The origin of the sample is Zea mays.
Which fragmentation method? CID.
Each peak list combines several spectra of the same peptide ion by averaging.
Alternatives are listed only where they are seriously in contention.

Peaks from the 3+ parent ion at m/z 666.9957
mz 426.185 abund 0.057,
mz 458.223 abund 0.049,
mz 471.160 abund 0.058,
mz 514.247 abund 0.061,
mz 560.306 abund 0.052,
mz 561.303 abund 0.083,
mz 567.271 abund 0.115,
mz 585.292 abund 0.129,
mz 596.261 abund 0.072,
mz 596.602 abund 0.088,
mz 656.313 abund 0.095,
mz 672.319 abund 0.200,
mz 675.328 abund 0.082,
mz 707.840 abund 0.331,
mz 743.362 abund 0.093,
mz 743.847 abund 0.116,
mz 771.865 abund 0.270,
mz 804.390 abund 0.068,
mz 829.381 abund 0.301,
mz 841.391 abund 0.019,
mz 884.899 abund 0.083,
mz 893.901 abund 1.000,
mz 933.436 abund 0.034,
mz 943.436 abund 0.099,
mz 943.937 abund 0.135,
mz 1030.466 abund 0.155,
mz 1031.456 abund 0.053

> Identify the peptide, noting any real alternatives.
LVEDGAAGQKPEEDGALGSR
ID confidence: secure, 99%

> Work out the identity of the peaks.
{"560.306": "y6+", "675.328": "y7+", "804.390": "y8+", "933.436": "y9+", "1030.466": "y10+", "672.319": "y13++", "707.840": "y14++", "743.362": "y15++", "771.865": "y16++", "829.381": "y17++", "893.901": "y18++", "943.436": "y19++", "514.247": "b5+", "585.292": "b6+", "656.313": "b7+", "841.391": "b9+", "884.899": "y18-H2O++", "567.271": "b6-H2O+", "471.160": "internal PEED", "943.937": "y19++ isotope", "1031.456": "y10+ isotope"}